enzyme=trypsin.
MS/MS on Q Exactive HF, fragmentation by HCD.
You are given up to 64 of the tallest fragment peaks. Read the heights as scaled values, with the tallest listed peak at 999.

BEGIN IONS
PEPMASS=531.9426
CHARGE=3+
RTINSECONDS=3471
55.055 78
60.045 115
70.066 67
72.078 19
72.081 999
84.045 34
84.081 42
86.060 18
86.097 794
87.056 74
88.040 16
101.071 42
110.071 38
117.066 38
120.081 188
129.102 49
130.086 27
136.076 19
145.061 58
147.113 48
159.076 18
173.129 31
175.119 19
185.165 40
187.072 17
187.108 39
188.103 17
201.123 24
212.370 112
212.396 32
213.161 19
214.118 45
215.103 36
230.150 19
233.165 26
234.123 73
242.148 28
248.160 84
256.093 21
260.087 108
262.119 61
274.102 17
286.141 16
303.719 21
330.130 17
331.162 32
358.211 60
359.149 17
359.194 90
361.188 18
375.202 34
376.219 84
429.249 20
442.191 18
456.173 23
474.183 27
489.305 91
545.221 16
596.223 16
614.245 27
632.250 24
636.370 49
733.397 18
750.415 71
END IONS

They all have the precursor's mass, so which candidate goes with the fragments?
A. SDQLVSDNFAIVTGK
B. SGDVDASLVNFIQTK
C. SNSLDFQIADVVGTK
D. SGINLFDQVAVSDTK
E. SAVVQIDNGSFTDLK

B
The b and y ions that match come to 1 for A, 11 for B, 2 for C, 3 for D and 2 for E.

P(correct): 99%
Peak identities: 60.045 (a1), 72.081 (V immonium), 84.045 (Q-NH3 immonium), 84.081 (K-NH3 immonium), 86.097 (L/I immonium), 87.056 (N immonium), 88.040 (D immonium), 101.071 (Q immonium), 117.066 (a2), 120.081 (F immonium), 129.102 (y1-H2O), 130.086 (y1-NH3), 145.061 (b2), 147.113 (y1), 159.076 (int AS), 173.129 (int SL-CO), 185.165 (int LV-CO), 187.072 (int DA), 187.108 (int DV-CO), 201.123 (int SL), 213.161 (int LV), 214.118 (int VN), 215.103 (int DV), 230.150 (y2-H2O), 234.123 (int NF-CO), 242.148 (int IQ), 248.160 (y2), 256.093 (int DAS-H2O), 260.087 (b3), 262.119 (int NF), 274.102 (int DAS), 286.141 (int VDA), 330.130 (int DVD), 358.211 (y3-H2O), 359.194 (y3-NH3), 361.188 (int VNF), 375.202 (int NFI), 376.219 (y3), 456.173 (b5-H2O), 474.183 (b5), 489.305 (y4), 545.221 (b6), 614.245 (b7-H2O), 632.250 (b7), 636.370 (y5), 750.415 (y6)